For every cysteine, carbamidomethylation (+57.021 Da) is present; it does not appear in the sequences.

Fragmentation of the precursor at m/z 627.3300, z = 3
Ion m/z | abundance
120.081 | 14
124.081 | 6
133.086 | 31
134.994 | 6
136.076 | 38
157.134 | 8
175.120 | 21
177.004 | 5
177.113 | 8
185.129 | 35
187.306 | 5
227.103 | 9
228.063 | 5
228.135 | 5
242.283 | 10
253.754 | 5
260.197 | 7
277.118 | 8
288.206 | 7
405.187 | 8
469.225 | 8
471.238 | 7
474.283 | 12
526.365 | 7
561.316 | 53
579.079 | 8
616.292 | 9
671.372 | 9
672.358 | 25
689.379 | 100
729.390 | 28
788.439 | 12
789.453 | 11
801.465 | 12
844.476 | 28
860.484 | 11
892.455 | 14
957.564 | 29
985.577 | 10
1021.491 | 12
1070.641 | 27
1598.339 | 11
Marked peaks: 175.120 [y1] | 288.206 [y2] | 474.283 [y3] | 561.316 [y4] | 689.379 [y5] | 788.439 [y6] | 616.292 [b5] | 729.390 [b6] | 892.455 [b7] | 1021.491 [b8] | 671.372 [y5-H2O] | 672.358 [y5-NH3] | 227.103 [int PE] | 228.135 [int VQ] | 120.081 [F immonium] | 136.076 [Y immonium]
Candidate sequences:
1. FPEIELYEAVQSWLR	90%
Formula: C89H130N20O25; Calculated monoisotopic mass: 1878.9516 Da; Precursor mass error: +8.8 ppm; Bond coverage: 10 of 14; Species: Homo sapiens; Observed mass: 1878.968 Da; Order taken from the database: F1-E5

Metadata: Sample source (organism): Homo sapiens. The digest was prepared with trypsin. The spectra were recorded with HCD fragmentation.